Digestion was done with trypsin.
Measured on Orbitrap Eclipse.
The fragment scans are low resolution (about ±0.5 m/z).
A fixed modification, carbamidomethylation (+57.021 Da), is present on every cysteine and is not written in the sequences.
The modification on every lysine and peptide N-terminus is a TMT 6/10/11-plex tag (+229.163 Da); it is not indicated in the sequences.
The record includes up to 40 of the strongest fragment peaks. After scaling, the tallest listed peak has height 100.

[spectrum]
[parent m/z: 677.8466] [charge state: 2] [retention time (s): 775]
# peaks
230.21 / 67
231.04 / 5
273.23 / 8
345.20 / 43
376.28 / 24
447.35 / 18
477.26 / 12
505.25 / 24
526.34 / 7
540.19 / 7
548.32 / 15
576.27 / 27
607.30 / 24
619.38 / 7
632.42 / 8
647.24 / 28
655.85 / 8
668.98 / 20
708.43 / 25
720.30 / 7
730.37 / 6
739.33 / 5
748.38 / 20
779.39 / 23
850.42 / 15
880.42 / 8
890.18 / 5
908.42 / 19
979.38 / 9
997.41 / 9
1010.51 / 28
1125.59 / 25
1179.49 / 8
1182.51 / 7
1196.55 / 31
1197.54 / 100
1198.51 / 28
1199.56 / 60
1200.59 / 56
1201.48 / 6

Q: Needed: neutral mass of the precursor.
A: Multiplying (m/z − 1.00728) by 2 gives a neutral mass of 1353.679 Da.

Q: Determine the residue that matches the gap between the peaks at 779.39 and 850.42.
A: Measured gap 71.03 versus residue mass 71.04: a match to alanine (A).

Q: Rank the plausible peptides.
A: DCAATCAK (very strong, 99%)

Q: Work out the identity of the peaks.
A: {"b(1)": 345.20, "y(1)": 376.28, "y(2)": 447.35, "a(2)": 477.26, "b(2)": 505.25, "a(3)": 548.32, "b(3)": 576.27, "y(3)": 607.30, "a(4)": 619.38, "b(4)": 647.24, "precursor-H2O++": 668.98, "y(4)": 708.43, "a(5)": 720.30, "b(5)-H2O": 730.37, "b(5)": 748.38, "y(5)": 779.39, "y(6)": 850.42, "a(6)": 880.42, "b(6)": 908.42, "b(7)": 979.38, "y(7)": 1010.51}

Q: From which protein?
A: Protein CASP (Cux1, P70403), residues 648 to 655.

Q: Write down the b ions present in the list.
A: b1, b2, b3, b4, b5, b6 and b7.

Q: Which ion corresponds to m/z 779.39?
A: Assignment for m/z 779.39: y(5), i.e. the last 5 residues (ATCAK), charge 1+.